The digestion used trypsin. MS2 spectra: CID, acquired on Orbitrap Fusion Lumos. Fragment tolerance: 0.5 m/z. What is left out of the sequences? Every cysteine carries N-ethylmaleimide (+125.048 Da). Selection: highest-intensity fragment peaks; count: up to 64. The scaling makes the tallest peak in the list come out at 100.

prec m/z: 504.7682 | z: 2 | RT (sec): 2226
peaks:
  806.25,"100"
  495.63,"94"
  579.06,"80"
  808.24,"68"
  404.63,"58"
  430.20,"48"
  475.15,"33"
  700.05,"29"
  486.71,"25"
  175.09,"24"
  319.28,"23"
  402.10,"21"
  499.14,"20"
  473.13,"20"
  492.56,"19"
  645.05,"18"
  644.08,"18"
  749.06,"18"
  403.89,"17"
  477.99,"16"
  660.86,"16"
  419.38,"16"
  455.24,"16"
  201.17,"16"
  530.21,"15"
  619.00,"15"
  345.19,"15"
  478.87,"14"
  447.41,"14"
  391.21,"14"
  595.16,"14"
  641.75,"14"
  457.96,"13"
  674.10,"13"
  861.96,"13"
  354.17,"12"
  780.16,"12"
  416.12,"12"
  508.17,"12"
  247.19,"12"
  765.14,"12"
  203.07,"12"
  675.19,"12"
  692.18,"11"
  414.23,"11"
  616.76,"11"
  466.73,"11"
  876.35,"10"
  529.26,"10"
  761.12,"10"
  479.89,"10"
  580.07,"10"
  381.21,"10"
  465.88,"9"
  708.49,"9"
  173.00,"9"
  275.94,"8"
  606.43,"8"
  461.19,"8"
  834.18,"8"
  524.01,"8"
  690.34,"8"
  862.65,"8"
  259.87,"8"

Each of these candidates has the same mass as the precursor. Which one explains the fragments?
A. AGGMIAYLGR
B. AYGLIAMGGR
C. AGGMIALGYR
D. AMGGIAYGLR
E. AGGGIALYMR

AMGGIAYGLR, candidate D.

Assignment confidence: very strong
Assigned peaks:
175.09	y1 or a2
203.07	b2
259.87	b3
345.19	y3
430.20	b5
495.63	p-H2O^2
508.17	y4
579.06	y5
580.07	y5 iso1
692.18	y6
806.25	y8
834.18	b9